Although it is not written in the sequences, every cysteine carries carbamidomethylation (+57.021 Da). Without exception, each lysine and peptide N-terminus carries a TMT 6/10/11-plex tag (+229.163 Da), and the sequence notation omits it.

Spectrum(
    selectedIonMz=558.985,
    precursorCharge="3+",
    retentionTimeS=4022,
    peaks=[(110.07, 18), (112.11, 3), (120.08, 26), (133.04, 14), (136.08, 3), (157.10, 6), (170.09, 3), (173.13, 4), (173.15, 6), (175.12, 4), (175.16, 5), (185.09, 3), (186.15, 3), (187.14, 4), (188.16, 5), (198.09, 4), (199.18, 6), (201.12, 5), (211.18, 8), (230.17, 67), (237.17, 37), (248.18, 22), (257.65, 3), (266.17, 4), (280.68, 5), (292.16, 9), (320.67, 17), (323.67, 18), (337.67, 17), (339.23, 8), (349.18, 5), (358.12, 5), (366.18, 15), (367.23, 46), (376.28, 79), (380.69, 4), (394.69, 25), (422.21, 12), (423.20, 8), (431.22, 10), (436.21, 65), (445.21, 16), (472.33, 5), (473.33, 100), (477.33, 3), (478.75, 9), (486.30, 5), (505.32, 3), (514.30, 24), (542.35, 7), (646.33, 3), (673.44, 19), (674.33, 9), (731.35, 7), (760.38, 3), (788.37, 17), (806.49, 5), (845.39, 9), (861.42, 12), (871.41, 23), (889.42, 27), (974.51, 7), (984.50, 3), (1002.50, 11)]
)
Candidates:
#1 HFCGGTLISPK, firm
PTMs: only the fixed ones
From protein: Plasminogen (PLG, P06868)
Position in protein: 607-617
Neutral mass: 1673.933 Da
Order not fixed by the main ion series: none
Marked peaks:
473.33: y2
376.28: y1
230.17: whole tag
436.21: b6-H2O^2
367.23: b1
237.17: y2^2
889.42: b6
120.08: imm F
394.69: b5^2
514.30: b2
871.41: b6-H2O
673.44: y4
110.07: imm H
337.67: b3^2
788.37: b5
445.21: b6^2
366.18: b4^2
133.04: imm C(cam)
861.42: a6
1002.50: b7
674.33: b3
339.23: a1
974.51: a7
542.35: y3-H2O
731.35: b4
157.10: int SP-CO
201.12: int IS
280.68: y3^2
486.30: a2
173.13: int IS-CO
984.50: b7-H2O
646.33: a3
185.09: int SP
760.38: a5
257.65: b2^2

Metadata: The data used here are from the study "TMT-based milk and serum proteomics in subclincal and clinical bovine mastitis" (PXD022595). The sample was prepared from Bos taurus. Protease for the digest: trypsin. The instrument used was Q Exactive.